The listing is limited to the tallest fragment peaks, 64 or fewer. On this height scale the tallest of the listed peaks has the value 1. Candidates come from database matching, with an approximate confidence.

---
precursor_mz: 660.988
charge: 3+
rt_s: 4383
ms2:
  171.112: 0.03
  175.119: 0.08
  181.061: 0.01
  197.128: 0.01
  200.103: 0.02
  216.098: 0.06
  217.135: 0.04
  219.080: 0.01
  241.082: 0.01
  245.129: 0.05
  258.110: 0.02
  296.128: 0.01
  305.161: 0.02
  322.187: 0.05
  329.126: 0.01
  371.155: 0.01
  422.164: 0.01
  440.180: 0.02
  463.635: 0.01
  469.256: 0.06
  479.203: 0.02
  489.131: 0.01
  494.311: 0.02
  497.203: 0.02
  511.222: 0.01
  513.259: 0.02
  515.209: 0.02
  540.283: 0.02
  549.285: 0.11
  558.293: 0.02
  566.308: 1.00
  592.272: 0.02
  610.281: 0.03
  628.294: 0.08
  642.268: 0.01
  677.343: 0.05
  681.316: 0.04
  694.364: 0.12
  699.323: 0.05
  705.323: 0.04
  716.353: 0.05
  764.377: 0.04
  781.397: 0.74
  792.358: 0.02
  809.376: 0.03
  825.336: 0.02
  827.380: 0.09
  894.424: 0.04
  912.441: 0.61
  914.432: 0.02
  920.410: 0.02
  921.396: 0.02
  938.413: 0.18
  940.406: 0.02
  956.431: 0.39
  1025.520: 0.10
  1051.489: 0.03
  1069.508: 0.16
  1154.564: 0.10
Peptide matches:
1) LGSGPTDAQEIMSQPFFR [near certain, 99%]
PTMs: none
Calculated mass: 1979.9411 Da
Cleavages seen: 13 of 17
Protein: Protein kinase C-like (SMACR_04666, A0A8S8ZTD4)
Species: Sordaria macrospora
Precursor neutral mass: 1979.942 Da
Order taken from the database: L1-G2, S3-T6
Peak annotations: b2 = 171.112 | y1 = 175.119 | internal AQ = 200.103 | internal SQ = 216.098 | internal IM-CO = 217.135 | internal MS = 219.080 | internal IM = 245.129 | internal QE = 258.110 | y2-NH3 = 305.161 | y2 = 322.187 | internal GPTD = 371.155 | y3 = 469.256 | b6 = 513.259 | y4-NH3 = 549.285 | y4 = 566.308 | b7-H2O = 610.281 | b7 = 628.294 | internal PTDAQE = 642.268 | y11++ = 677.343 | b8-H2O = 681.316 | y5 = 694.364 | b8 = 699.323 | y6-NH3 = 764.377 | y6 = 781.397 | b9-H2O = 809.376 | b9 = 827.380 | y7-H2O = 894.424 | y7 = 912.441 | b10-H2O = 938.413 | b10 = 956.431 | y8 = 1025.520 | b11-H2O = 1051.489 | b11 = 1069.508 | y9 = 1154.564

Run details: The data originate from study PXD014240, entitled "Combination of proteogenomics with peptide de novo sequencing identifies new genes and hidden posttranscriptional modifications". This one is from Sordaria macrospora. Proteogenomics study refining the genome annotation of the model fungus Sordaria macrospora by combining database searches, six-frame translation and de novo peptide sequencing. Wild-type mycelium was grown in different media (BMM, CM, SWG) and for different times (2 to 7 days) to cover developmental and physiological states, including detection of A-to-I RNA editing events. Sample conditions: strain: R19027 (wild type); genotype: wild type; genome: PRJNA391581; material: mycelium; time: 7 days; medium: BMM liquid medium; method: trypsin digestion, pH 8. Protease: trypsin.